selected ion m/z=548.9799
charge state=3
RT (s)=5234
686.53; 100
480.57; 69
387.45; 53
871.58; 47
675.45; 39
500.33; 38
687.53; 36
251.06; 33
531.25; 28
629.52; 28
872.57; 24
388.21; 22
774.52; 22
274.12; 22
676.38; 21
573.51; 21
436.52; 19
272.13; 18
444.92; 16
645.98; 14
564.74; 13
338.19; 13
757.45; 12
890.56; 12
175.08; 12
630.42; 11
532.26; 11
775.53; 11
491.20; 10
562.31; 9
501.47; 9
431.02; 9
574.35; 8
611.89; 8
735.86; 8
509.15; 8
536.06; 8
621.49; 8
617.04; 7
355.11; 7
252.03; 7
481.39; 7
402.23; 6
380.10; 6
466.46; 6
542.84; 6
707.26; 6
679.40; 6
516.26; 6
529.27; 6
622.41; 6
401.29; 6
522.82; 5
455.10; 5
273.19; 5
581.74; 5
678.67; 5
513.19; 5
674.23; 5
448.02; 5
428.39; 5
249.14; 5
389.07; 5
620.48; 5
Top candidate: RYGGQIVNAGEIIVR
Est. probability: 99%
Competing matches: n/a
PTMs: none; Elemental formula: C72H121N23O21; Calculated mass: 1643.9107 Da; Precursor error: +4.3 ppm; Protein match: Large ribosomal subunit protein bL27 (rpmA, U1GCA8); Taxon: Cutibacterium granulosum; Order taken from the database: R1-Q5
What each peak is: y1 at 175.08, y4²⁺ at 251.06, y2 at 274.12, b6²⁺ at 338.19, y3 at 387.45, y8²⁺ at 436.52, b8²⁺ at 444.92, b9²⁺ at 480.57, y4 at 500.33, y4 iso1 at 501.47, b5 at 562.31, b11²⁺ at 573.51, y5 at 629.52, y5 iso1 at 630.42, b6 at 675.45, b6 iso1 at 676.38, y6 at 686.53, y6 iso1 at 687.53, b14²⁺ or y14-H2O²⁺ at 735.86, y7 at 757.45, b7 at 774.52, b7 iso1 at 775.53, y8 at 871.58, y8 iso1 at 872.57

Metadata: The biological material was derived from Cutibacterium granulosum DSM 20700. The protease here was trypsin. MS2 spectra: CID, acquired on Orbitrap Fusion Lumos. Low-resolution MS/MS; allow 0.5 m/z on fragment masses.